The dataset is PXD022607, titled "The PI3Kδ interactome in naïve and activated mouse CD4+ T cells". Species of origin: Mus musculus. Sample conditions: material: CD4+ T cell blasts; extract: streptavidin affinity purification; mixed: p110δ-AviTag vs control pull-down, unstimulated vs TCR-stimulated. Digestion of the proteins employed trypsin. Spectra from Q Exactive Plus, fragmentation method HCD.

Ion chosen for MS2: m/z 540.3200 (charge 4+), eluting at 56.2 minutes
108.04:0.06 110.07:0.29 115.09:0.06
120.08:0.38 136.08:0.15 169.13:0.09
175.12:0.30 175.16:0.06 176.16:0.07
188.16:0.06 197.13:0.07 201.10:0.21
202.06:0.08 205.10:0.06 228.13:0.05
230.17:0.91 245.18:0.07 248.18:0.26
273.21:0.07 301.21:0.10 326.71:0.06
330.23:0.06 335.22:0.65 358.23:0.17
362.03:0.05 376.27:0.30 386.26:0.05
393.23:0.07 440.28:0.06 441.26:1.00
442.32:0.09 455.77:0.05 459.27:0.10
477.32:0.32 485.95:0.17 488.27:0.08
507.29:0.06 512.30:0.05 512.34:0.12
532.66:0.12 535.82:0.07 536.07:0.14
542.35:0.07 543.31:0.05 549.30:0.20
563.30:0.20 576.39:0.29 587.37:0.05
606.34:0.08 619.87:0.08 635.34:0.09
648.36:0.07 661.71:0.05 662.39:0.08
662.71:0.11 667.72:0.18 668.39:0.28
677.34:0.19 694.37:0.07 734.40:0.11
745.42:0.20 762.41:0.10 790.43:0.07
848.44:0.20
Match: (tmt)-AFDNIINK(tmt)DHK(tmt)R
Confidence: 0.95
Also possible: none in contention
Modified residues: a TMT 6/10/11-plex tag on the N-terminus, a TMT 6/10/11-plex tag on K8 and a TMT 6/10/11-plex tag on K11
Monoisotopic mass: 2157.2627 Da
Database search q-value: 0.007
Neutral mass: 2157.251 Da
Annotated peaks: H immonium (110.07), F immonium (120.08), y1 (175.12), whole tag (230.17), a1 (273.21), b1 (301.21), y3-NH3²⁺ (326.71), y3²⁺ (335.22), y9³⁺ (532.66), parent-H2O⁴⁺ (535.82), parent-NH3⁴⁺ (536.07), b3 (563.30), y6-NH3²⁺ (619.87), b4 (677.34), b9²⁺ (745.42), b5 (790.43)